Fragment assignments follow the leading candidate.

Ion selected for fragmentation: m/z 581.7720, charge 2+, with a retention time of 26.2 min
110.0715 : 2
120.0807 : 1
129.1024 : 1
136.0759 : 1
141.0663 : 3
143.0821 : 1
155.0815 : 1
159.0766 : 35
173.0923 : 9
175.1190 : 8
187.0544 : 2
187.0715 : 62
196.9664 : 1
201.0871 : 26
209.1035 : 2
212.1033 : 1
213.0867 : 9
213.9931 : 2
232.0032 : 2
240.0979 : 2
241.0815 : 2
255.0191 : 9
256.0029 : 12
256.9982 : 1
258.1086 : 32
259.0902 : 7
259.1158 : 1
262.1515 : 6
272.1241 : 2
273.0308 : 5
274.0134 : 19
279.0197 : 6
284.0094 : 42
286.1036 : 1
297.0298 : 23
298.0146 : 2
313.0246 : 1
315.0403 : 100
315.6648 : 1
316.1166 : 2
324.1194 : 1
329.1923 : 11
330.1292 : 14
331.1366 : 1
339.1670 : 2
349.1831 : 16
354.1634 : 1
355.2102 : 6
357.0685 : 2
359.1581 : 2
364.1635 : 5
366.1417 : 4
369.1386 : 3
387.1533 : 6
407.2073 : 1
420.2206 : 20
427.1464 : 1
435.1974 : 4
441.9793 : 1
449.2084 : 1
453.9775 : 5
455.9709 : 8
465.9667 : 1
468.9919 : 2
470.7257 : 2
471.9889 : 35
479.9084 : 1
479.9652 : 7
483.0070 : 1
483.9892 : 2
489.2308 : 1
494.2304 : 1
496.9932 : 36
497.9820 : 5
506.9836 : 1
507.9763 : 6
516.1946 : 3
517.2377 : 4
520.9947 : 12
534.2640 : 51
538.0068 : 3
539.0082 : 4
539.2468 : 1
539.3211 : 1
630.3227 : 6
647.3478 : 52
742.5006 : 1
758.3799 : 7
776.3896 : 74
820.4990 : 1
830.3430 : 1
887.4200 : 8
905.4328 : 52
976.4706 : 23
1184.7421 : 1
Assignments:
143.0821	internal-AA
159.0766	a(2)
173.0923	internal-AE-CO
175.1190	y(1)
187.0715	b(2)
201.0871	internal-AE
240.0979	b(3)-H2O
241.0815	internal-EE-H2O
258.1086	b(3)
259.0902	internal-EE
262.1515	y(2)
272.1241	internal-AAE
315.6648	y(6)-NH3++
330.1292	internal-AEE
349.1831	y(3)
359.1581	a(4)
369.1386	b(4)-H2O
387.1533	b(4)
420.2206	y(4)
516.1946	b(5)
517.2377	y(5)-NH3
534.2640	y(5)
630.3227	y(6)-NH3
647.3478	y(6)
758.3799	y(7)-H2O
776.3896	y(7)
887.4200	y(8)-H2O
905.4328	y(8)
976.4706	y(9)
Proposed sequence: DAAEELNASSR
Posterior probability: 99%
Formula: C45H75N15O21; Explained intensity: 55%; Backbone bonds with an ion: 9 of 10; Protein: G-protein coupled receptor-associated sorting protein 2 (GPRASP2, Q96D09); Protein's organism: Homo sapiens

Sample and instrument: The sample comes from Homo sapiens. Digestion protease: trypsin. Fragmentation type: HCD.